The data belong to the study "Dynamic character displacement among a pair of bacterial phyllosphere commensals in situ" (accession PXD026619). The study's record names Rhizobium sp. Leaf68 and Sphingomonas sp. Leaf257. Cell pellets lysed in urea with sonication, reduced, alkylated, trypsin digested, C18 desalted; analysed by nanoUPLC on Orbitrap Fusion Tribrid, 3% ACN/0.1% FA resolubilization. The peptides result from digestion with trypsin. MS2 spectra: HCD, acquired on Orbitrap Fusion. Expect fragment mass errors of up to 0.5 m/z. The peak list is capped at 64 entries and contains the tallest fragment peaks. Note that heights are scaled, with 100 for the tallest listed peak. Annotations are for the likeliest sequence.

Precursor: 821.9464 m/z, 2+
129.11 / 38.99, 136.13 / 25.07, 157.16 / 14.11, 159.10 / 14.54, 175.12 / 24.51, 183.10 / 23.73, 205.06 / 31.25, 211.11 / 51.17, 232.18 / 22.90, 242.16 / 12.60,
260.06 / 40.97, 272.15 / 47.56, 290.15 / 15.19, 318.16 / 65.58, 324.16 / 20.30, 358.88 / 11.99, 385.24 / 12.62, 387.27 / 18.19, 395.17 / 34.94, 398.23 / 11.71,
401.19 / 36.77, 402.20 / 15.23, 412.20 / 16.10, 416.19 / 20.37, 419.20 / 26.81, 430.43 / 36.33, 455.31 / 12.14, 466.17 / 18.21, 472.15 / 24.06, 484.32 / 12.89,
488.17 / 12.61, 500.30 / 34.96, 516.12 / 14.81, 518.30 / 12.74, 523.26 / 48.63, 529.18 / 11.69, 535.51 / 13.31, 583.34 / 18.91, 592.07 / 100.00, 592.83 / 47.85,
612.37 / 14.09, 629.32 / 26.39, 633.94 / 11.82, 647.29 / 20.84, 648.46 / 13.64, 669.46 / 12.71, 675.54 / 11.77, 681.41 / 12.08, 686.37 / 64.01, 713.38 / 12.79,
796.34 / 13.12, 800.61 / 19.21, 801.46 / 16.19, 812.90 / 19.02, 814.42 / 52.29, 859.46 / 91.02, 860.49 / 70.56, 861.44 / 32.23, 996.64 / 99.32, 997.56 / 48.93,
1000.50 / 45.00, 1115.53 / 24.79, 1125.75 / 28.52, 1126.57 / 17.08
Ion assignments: 175.12: y1 +R, 272.15: y2 +P, 385.24: y3 +I, 484.32: y4 +V, 612.37: y5 +Q, 713.38: y6 +T, 800.61: y7 +S, 996.64: y9 +PV, 1125.75: y10 +E, 205.06: b2 +M[Oxidation]G, 318.16: b3 +L, 419.20: b4 +T, 518.30: b5 +V, 647.29: b6 +E, 157.16: y1-H2O, 401.19: b4-H2O, 500.30: b5-H2O, 629.32: b6-H2O, 290.15: a3, 812.90: precursor-H2O^2+, 997.56: y9 isotope, 1126.57: y10 isotope
Assignment: M[Oxidation]GLTVEPVSTQVIPR
ID confidence: secure
Chemical formula: C71H123N19O23S; Monoisotopic mass: 1641.8760 Da; Share of listed intensity explained: 35%; Bond coverage: 12 of 14; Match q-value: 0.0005; Order taken from the database: M1-G2, P7-V8